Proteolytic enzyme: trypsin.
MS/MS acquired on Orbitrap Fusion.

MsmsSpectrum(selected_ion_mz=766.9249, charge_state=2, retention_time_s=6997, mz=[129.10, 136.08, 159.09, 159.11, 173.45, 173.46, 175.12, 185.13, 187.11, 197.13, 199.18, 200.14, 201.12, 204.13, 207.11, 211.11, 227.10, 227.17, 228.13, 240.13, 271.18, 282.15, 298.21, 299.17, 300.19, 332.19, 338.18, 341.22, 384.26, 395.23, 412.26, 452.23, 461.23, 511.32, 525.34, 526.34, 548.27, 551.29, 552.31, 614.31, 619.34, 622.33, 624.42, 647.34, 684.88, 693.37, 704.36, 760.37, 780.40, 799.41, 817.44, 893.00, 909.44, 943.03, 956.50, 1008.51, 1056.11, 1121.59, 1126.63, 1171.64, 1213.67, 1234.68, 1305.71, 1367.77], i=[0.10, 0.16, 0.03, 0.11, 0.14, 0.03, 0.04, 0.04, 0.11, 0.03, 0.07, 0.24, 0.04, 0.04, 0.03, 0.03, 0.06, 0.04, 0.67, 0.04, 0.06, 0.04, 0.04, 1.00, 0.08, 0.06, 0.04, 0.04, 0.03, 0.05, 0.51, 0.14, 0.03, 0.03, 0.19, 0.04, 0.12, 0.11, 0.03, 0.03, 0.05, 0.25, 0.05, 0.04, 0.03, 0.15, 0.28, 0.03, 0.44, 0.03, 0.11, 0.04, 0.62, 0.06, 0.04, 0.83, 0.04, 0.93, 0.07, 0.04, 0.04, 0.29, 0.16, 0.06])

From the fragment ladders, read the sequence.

The uncharged mass of the precursor at m/z 766.9249 (2+) is 1531.835 Da.

Starting from water plus a proton (19.018), the y series reads from the C-terminus:
y1 175.12: +156.10 = R
y2 338.18: +163.06 = Y
y3 452.23: +114.05 = N
y4 551.29: +99.06 = V
y5 622.33: +71.04 = A
y6 693.37: +71.04 = A
y7 780.40: +87.03 = S
y8 909.44: +129.04 = E
y9 1008.51: +99.07 = V
y10 1121.59: +113.08 = L/I
y11 1234.68: +113.09 = L/I
y12 1305.71: +71.03 = A
The last y ion falls 227.13 short of MH+, which corresponds to perhaps A + R, or L/I + N, or Q + V (order unknown)

b ions read from the N-terminal end; the starting point is a proton (1.007):
b2 228.13: +227.12 = perhaps A + R, or L/I + N, or Q + V (order unknown)
b3 299.17: +71.04 = A
b4 412.26: +113.09 = L/I
b5 525.34: +113.08 = L/I

Together the steps give <227.12>ALLVESAAVNYR, with each open stretch written as its mass. Mass does not tell L from I, so L stands for either.

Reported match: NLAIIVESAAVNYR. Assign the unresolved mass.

227.12: NL, 227.127 by calculation
Its calculated mass is 1531.836 Da, and the precursor gives 1531.835.

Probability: 99%
Marked peaks: 136.08 imm Y, 175.12 y1, 185.13 LA internal, 199.18 II-CO internal, 200.14 a2, 211.11 b2-NH3, 227.17 II internal, 228.13 b2, 271.18 a3, 282.15 b3-NH3, 298.21 LAI internal, 299.17 b3, 338.18 y2, 384.26 a4, 395.23 b4-NH3, 412.26 b4, 452.23 y3, 525.34 b5, 551.29 y4, 622.33 y5, 693.37 y6, 780.40 y7, 909.44 y8, 1008.51 y9, 1121.59 y10, 1234.68 y11, 1305.71 y12
Probably mixed in: SVLLTAEELKSPVILGVSEGAGK, charge 3, m/z 766.44; its peaks: 187.11 b2, 204.13 y2, 332.19 y4, 461.23 y5, 548.27 y6, 647.34 y7, 704.36 y8, 817.44 y9, 1213.67 y13, 1367.77 b13